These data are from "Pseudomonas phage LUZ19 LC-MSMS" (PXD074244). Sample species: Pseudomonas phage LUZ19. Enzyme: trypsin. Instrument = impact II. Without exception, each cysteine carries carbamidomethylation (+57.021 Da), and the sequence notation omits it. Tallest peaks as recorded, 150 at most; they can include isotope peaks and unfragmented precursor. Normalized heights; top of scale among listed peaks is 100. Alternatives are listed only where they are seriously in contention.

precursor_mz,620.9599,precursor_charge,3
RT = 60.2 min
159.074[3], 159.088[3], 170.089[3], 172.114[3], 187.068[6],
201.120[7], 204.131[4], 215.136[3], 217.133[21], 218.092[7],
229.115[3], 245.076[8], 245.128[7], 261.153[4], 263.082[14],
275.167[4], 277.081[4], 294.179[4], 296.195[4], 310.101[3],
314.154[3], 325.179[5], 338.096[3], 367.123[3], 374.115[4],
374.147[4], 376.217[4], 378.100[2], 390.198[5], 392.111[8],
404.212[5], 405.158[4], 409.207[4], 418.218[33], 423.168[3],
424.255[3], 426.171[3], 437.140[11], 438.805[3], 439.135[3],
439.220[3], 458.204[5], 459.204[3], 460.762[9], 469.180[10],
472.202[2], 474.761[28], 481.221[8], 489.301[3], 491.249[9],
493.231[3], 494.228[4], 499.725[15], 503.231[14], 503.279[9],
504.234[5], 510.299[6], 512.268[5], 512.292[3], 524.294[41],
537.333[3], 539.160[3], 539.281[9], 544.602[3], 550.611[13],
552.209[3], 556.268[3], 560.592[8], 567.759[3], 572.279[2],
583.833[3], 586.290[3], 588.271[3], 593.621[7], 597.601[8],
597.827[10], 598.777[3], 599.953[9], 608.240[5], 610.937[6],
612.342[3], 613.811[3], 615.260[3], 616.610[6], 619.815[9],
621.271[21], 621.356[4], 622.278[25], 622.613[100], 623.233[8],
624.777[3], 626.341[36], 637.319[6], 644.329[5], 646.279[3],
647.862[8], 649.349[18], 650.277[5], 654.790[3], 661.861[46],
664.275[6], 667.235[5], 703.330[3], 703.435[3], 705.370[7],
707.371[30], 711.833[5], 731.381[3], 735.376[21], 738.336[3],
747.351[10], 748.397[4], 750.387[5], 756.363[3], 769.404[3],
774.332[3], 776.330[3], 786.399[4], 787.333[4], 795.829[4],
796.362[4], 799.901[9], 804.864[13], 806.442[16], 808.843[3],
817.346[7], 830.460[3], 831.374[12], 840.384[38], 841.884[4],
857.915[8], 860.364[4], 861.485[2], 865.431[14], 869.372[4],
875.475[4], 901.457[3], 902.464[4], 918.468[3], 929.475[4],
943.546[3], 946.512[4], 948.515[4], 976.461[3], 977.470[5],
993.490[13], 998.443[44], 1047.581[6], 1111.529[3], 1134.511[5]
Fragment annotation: [(539.160, "y(4)"), (512.292, "b(5)"), (649.349, "b(6) +H"), (325.179, "b(6)++"), (418.218, "b(7)++ +W"), (948.515, "b(8) +I"), (474.761, "b(8)++"), (1047.581, "b(9) +V"), (524.294, "b(9)++"), (597.827, "b(10)++ +F"), (626.341, "b(11)++ +G"), (661.861, "b(12)++ +A"), (735.376, "b(13)++ +M[+15.9949]"), (799.901, "b(14)++ +E"), (245.076, "y(2)-H2O"), (374.115, "y(3)-H2O"), (787.333, "y(14)-H2O++"), (621.356, "a(6)"), (392.111, "M[+15.9949]ED internal"), (423.168, "FGAM[+15.9949] internal")]
Peptide matches:
1) RLGANHWIVFGAM[+15.9949]EDE (99%)
Precursor mass error: -2.5 ppm
Bonds covered: 10 of 15
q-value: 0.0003
Taxon: Pseudomonas phage
Order not shown by the fragments: R1-N5, D15-E16
Probable co-eluting peptide: NMQDLVEDFK/2 at m/z 619.79, with y(2) 294.179, b(3) 374.147, y(3) 409.207, y(5) 637.319, y(7) 865.431, y(8) 993.490